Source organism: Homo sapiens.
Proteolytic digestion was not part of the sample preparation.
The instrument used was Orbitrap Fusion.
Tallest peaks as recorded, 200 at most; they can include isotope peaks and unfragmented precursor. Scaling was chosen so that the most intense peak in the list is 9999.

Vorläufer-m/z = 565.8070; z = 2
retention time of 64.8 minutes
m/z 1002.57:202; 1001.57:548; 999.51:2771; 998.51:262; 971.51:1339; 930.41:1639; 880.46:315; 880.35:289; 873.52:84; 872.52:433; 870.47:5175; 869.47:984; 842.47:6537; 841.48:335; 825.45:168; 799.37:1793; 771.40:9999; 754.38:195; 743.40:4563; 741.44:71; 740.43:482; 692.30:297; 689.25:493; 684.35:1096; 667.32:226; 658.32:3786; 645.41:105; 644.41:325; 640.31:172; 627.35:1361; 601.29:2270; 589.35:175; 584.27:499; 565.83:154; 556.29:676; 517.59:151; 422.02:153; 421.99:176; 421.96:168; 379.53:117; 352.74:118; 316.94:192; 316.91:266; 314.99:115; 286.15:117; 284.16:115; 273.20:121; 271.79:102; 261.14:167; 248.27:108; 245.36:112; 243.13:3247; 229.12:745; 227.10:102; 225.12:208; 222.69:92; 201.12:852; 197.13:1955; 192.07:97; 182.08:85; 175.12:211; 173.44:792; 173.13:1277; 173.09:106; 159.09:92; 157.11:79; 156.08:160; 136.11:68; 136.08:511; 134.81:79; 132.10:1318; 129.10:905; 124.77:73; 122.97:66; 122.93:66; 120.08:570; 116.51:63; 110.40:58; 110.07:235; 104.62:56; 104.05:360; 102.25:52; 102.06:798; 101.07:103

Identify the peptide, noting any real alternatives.
REISDGLVEI (0.99)

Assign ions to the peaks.
132.10,y1 +I
261.14,y2 +E
286.15,b2 +RE
601.29,b5 +ISD
658.32,b6 +G
771.40,b7 +L
870.47,b8 +V
999.51,b9 +E
243.13,y2-H2O
584.27,b5-NH3
640.31,b6-H2O
754.38,b7-NH3
743.40,a7
842.47,a8
971.51,a9
173.13,internal IS-CO
201.12,internal IS
229.12,internal VE
102.06,imm E

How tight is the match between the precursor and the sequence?
The error is +1.4 ppm, given a calculated m/z of 565.8062.

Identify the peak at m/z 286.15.
What appears at m/z 286.15 is b2, namely the first 2 residues (RE), charge 1+.

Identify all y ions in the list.
y1 and y2.